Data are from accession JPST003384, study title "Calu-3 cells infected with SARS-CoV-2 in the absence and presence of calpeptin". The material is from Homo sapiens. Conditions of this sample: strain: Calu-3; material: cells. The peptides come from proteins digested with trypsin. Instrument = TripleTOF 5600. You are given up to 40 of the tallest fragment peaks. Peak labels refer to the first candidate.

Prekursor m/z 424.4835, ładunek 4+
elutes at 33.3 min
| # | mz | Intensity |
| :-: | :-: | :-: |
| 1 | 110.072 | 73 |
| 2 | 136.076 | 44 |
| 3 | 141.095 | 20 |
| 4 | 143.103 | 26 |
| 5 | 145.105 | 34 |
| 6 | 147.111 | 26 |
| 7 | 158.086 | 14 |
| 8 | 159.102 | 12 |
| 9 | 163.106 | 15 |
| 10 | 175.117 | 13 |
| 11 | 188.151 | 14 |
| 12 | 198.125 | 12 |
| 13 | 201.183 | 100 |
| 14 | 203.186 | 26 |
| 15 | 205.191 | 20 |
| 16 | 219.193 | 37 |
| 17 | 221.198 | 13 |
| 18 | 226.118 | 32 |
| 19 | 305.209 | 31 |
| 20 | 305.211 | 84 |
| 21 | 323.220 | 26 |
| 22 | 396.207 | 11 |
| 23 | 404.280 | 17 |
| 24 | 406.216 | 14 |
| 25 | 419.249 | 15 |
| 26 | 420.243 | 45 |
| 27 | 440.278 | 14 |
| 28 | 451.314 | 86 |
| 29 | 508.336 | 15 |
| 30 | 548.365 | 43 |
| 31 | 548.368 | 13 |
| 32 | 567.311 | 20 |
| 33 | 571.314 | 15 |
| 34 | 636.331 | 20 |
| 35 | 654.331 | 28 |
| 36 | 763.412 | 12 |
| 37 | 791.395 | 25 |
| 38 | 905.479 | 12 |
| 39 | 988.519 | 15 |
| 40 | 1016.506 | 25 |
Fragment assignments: 451.314 [y1]; 548.368 [y2]; 420.243 [b1]; 567.311 [b2]; 654.331 [b3]; 791.395 [b4]; 396.207 [b4++]; 1016.506 [b6]; 636.331 [b3-H2O]; 110.072 [immonium H]; 305.211 [intact tag]
Sequences that fit:
  [iTRAQ8plex]-DFSHPQMPK[iTRAQ8plex] (almost certain, 99%)
PTMs: an iTRAQ 8-plex tag on the N-terminus and an iTRAQ 8-plex tag on K9
Error: -1.3 ppm
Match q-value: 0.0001
Protein: T-complex protein 1 subunit epsilon (CCT5, P48643)
Position in protein: 233-241
Taxon: Homo sapiens
Order not fixed by the main ion series: P5-Q6